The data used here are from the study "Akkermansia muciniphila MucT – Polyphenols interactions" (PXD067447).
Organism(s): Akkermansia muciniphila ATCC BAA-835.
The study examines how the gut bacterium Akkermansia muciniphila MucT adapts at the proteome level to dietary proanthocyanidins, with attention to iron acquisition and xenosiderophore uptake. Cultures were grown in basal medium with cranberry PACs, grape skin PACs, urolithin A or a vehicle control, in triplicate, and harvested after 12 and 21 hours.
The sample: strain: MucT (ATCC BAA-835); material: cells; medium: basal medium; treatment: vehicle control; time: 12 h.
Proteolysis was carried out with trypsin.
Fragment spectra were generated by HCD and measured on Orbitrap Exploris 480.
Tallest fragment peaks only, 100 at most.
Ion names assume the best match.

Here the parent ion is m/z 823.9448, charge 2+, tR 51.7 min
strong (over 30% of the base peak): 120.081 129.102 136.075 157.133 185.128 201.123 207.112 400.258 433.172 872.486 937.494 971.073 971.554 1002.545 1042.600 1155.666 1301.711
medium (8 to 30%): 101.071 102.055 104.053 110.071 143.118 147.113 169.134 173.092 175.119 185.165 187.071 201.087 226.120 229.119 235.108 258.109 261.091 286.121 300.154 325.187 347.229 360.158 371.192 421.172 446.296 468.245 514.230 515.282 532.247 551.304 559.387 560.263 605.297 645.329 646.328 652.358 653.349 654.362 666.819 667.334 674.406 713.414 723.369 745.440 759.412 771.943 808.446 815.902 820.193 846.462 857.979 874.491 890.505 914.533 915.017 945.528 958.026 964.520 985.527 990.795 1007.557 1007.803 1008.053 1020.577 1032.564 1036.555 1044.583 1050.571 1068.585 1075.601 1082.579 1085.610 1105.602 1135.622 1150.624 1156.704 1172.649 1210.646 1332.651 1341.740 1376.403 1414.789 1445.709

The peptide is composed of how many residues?
16 amino acid residues.

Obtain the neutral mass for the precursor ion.
Subtract 1.00728 from the m/z and multiply the result by 2: 1645.875 Da.

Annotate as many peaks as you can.
104.05 -> imm M, 129.10 -> y1-H2O, 136.08 -> imm Y, 147.11 -> y1, 207.11 -> a2, 235.11 -> b2, 258.11 -> internal-ADA, 300.15 -> internal-DAL, 360.16 -> internal-LMD, 371.19 -> internal-ADAL, 400.26 -> y4, 421.17 -> b4, 515.28 -> y5, 605.30 -> b6, 646.33 -> y6, 759.41 -> y7, 872.49 -> y8, 971.55 -> y9, 1042.60 -> y10, 1155.67 -> y11, 1341.74 -> y13

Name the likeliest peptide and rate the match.
AYADALAVLLMDGPVK (confidence 99%)
Another precursor seems to contribute: ATMEVILATKIEGLGAEADLVTVK, charge 3, m/z 824.79; its peaks: 173.09 -> b2, 347.23 -> y3, 446.30 -> y4, 532.25 -> b5, 559.39 -> y5, 645.33 -> b6, 674.41 -> y6, 874.49 -> y8, 945.53 -> y9, 1002.55 -> y10, 1172.65 -> y12, 1414.79 -> y14